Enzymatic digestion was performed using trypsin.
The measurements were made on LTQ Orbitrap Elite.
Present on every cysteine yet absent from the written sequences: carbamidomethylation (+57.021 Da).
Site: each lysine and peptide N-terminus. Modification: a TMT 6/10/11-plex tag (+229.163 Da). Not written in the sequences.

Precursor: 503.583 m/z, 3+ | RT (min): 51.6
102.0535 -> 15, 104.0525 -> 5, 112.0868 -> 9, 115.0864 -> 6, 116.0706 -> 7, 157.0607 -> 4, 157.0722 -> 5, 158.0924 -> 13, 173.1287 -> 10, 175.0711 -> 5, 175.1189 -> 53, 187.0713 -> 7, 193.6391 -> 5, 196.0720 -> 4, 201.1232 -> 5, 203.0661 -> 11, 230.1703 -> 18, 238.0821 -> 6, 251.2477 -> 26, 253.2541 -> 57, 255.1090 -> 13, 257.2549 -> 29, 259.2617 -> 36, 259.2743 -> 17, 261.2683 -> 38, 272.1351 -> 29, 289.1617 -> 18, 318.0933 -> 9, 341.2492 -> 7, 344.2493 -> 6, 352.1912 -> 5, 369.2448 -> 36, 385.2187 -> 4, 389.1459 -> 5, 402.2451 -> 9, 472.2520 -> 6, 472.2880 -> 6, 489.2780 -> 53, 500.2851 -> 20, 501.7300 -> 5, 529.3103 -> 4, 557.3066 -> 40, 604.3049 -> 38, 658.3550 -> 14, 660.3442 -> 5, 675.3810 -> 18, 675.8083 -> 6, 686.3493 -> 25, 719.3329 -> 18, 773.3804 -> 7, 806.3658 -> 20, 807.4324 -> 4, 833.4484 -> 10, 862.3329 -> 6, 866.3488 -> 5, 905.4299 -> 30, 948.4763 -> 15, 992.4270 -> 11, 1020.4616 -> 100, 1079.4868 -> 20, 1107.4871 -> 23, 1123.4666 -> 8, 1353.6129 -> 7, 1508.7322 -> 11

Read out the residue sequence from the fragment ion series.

Precursor m/z 503.583, charge 3+, neutral mass 1507.727 Da.

Here is the y series, read from the C-terminus and starting from water plus a proton (19.018):
y1 175.1189: +156.1011 = R
y2 289.1617: +114.0428 = N
y3 402.2451: +113.0834 = L/I
y4 489.2780: +87.0329 = S
y5 604.3049: +115.0269 = D
y6 719.3329: +115.0280 = D
y7 806.3658: +87.0329 = S
y ion 992.4270: +186.0612 = perhaps W, or A + D, or E + G (order unknown)
y ion 1123.4666: +131.0396 = M
From: last y ion; to: whole peptide (MH+); difference: 385.27 = R with the terminal +229.16

b fragments, read from the N-terminus, starting with one proton (1.007):
b ion 905.4299: +904.4226 = an unassigned stretch
b ion 1020.4616: +115.0317 = D
b ion 1107.4871: +87.0255 = S
From: last b ion; to: whole peptide (MH+ - H2O); difference: 383.24 = an unassigned stretch

Reading, N- to C-terminus: RM{186.0612}SDDSLNR (unresolved stretches are given as masses). Each L may be isoleucine.

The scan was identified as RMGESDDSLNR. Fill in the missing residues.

186.0612 = GE (calculated 186.064)
The peptide's calculated mass is 1507.725 Da.

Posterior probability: 0.99
Peak identities:
175.1189,y1
289.1617,y2
402.2451,y3
489.2780,y4
604.3049,y5
719.3329,y6
806.3658,y7
992.4270,y9
1123.4666,y10
193.6391,b1++
352.1912,b4++
905.4299,b6
1020.4616,b7
1107.4871,b8
158.0924,y1-NH3
272.1351,y2-NH3
385.2187,y3-NH3
472.2520,y4-NH3
500.2851,b2-NH3
557.3066,b3-NH3
686.3493,b4-NH3
773.3804,b5-NH3
501.7300,b7-H2O++
1508.7322,p
173.1287,internal-SL-CO
175.0711,internal-SD-CO
187.0713,internal-GE
201.1232,internal-SL
203.0661,internal-SD
318.0933,internal-SDD
102.0535,immonium E
104.0525,immonium M
112.0868,immonium R-NH3
230.1703,whole tag